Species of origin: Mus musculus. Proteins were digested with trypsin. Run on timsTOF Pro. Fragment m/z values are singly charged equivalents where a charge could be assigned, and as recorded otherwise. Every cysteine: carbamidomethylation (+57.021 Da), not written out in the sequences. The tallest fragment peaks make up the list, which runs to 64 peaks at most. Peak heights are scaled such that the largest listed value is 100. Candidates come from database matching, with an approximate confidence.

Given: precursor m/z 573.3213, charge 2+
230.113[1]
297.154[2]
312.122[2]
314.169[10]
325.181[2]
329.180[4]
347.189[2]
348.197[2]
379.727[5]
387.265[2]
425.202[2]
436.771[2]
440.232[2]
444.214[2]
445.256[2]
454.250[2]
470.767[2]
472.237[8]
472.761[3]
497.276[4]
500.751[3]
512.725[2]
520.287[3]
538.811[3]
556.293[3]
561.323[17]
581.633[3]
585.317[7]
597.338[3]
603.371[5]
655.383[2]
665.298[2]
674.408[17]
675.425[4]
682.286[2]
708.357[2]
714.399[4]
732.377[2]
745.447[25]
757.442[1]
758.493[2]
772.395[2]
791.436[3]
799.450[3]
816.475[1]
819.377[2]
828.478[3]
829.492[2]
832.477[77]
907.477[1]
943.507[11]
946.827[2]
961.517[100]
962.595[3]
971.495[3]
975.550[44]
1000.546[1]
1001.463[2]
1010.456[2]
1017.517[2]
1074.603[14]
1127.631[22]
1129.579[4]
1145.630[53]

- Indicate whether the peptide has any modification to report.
  Yes. To report: hydroxyisobutyrylation on K7.

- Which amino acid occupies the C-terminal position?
  Lysine, symbol K.

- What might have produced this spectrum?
  ALESALK[hydroxyisobutyryl]EAK [highly likely, 90%]

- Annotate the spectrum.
  347.189: y(3)
561.323: y(4)
674.408: y(5)
745.447: y(6)
832.477: y(7)
961.517: y(8)
1074.603: y(9)
314.169: b(3)
472.237: b(5)
585.317: b(6)
799.450: b(7)
329.180: y(3)-H2O
943.507: y(8)-H2O

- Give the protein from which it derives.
  Kinesin-1 heavy chain (Kif5b, Q61768), residues 876 to 885; it is shared, with other genes numbering 3.

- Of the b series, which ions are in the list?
  b3, b5, b6 and b7.

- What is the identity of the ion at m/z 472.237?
  m/z 472.237, ion b(5), the first 5 residues (ALESA), charge 1+.

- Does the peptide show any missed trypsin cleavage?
  It has none.